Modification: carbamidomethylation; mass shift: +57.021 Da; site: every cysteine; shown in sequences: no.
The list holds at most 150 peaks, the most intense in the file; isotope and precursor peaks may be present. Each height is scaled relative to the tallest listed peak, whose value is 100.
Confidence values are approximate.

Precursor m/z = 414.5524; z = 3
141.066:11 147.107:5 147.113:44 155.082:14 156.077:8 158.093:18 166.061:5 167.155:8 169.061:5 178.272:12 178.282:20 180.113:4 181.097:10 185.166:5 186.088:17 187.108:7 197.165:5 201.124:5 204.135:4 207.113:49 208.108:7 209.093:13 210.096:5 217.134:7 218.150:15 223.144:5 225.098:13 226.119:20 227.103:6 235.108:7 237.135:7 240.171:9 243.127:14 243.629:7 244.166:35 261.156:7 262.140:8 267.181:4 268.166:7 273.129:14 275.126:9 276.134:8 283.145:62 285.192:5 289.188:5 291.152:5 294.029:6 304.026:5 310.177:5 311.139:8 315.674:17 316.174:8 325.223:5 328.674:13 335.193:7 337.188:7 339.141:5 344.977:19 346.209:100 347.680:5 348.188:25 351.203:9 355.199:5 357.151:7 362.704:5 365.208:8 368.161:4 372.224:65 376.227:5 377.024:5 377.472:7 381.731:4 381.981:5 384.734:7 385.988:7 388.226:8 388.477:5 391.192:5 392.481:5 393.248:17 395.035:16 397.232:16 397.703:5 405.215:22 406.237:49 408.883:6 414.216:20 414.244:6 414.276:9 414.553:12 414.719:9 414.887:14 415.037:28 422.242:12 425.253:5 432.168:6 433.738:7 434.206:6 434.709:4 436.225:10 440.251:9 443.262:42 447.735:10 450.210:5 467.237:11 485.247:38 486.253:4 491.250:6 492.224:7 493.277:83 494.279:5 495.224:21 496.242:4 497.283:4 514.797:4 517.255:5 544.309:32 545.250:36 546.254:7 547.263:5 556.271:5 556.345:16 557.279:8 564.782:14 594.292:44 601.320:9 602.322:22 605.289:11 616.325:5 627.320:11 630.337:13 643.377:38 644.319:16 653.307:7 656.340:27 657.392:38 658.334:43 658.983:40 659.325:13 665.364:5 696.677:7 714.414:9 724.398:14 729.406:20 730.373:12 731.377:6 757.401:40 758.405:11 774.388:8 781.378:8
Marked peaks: 147.113 y1; 261.156 y2; 348.188 y3; 485.247 y4; 243.127 y4^2; 564.782 y9^2; 545.250 b4; 273.129 b4^2; 658.334 b5; 757.401 b6; 447.735 b7^2; 491.250 b8^2; 467.237 y4-H2O; 556.271 y9-NH3^2; 517.255 a4; 630.337 a5; 729.406 a6; 414.553 precursor^3; 243.629 y4^2+i; 414.887 precursor^3+i; 486.253 y4+i; 546.254 b4+i; 758.405 b6+i
Possible peptides:
1. LCRDLVHSNK - 0.99
Modified residues: only the fixed ones
Calculated mass: 1240.6346 Da
Precursor error: +0.6 ppm
Share of listed intensity explained: 19%
Bond coverage: 7 of 9
Order not shown by the fragments: C2-D4

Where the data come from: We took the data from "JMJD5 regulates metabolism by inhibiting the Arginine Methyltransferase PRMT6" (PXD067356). The study's record names Homo sapiens and Mus musculus. Proteins were digested with trypsin. Fragment spectra were generated by HCD and measured on Orbitrap Fusion Lumos.